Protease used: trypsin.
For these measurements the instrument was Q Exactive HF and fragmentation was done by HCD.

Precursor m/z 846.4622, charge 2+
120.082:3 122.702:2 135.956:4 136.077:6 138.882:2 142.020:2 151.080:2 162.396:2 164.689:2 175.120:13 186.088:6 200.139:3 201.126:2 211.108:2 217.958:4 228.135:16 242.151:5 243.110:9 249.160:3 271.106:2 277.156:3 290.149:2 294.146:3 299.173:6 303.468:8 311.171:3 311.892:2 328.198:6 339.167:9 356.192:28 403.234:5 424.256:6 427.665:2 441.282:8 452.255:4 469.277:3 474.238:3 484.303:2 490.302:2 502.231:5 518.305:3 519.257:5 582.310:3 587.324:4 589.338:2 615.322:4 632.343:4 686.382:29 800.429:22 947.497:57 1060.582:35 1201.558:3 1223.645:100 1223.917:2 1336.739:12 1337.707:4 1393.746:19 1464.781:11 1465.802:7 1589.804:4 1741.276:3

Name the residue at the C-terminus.
Arginine [R].

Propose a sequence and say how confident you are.
INAGIYIFNPSVLDR
Estimated confidence: 99%

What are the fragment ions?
{"immonium F": 120.08, "immonium Y": 136.08, "y1": 175.12, "internal-NA": 186.09, "a2": 200.14, "b2-NH3": 211.11, "b2": 228.14, "internal-AGI": 242.15, "internal-NAG": 243.11, "internal-IY-CO": 249.16, "internal-IY": 277.16, "y2": 290.15, "b3": 299.17, "a4": 328.20, "b4-NH3": 339.17, "b4": 356.19, "y3": 403.23, "a5": 441.28, "b5-NH3": 452.26, "b5": 469.28, "y5": 589.34, "b6-NH3": 615.32, "b6": 632.34, "y6": 686.38, "y7": 800.43, "y8": 947.50, "y9": 1060.58, "y10": 1223.65, "y11": 1336.74, "y12": 1393.75, "y13": 1464.78}

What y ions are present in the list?
y1, y2, y3, y5, y6, y7, y8, y9, y10, y11, y12 and y13.

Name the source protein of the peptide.
Mannose-1-phosphate guanylyltransferase catalytic subunit beta (Gmppb, Q7JZB4), residues 180 to 194.

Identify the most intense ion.
m/z 1223.645 is identified as y10, representing the last 10 residues (YIFNPSVLDR), charge 1+.

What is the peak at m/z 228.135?
That peak, m/z 228.135, is b2: the first 2 residues (IN), charge 1+.